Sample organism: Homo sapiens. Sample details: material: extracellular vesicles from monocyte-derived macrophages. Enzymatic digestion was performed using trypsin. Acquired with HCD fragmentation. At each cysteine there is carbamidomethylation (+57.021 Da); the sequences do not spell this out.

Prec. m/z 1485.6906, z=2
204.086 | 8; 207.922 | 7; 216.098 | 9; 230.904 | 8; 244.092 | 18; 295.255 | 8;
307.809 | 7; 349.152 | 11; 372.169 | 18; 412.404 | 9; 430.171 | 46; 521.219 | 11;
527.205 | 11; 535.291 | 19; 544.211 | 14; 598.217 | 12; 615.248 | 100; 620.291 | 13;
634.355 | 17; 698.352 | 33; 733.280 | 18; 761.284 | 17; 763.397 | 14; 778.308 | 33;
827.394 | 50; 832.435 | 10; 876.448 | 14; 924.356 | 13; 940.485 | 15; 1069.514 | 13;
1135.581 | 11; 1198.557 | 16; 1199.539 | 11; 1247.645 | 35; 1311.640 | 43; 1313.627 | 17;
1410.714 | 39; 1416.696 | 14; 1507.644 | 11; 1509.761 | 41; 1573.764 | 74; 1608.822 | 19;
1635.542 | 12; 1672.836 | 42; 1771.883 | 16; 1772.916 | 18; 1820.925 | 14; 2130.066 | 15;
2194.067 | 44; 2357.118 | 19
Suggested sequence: NEWNAYYEEVVYVLEEIEYM[Oxidation]IQK
Est. probability: 99%
Alternative assignments: nothing close
Calculated monoisotopic mass: 2969.3681 Da; Precursor error: -0.5 ppm; Share of listed intensity explained: 64%; Backbone bonds with an ion: 16 of 22; From protein: Aldehyde dehydrogenase, dimeric NADP-preferring (ALDH3A1, P30838); Taxon: Homo sapiens; Precursor neutral mass: 2969.367 Da
What each peak is: 535.291 (y4); 698.352 (y5 +Y); 827.394 (y6 +E); 940.485 (y7 +I); 1069.514 (y8 +E); 1198.557 (y9 +E); 1311.640 (y10 +L); 1410.714 (y11 +V); 1573.764 (y12 +Y); 1672.836 (y13 +V); 1771.883 (y14 +V); 244.092 (b2 +NE); 430.171 (b3 +W); 544.211 (b4 +N); 615.248 (b5 +A); 778.308 (b6 +Y); 634.355 (y5-CH4SO); 763.397 (y6-CH4SO); 1247.645 (y10-CH4SO); 598.217 (b5-NH3); 761.284 (b6-NH3); 924.356 (b7-NH3); 216.098 (a2); 521.219 (int YEEV)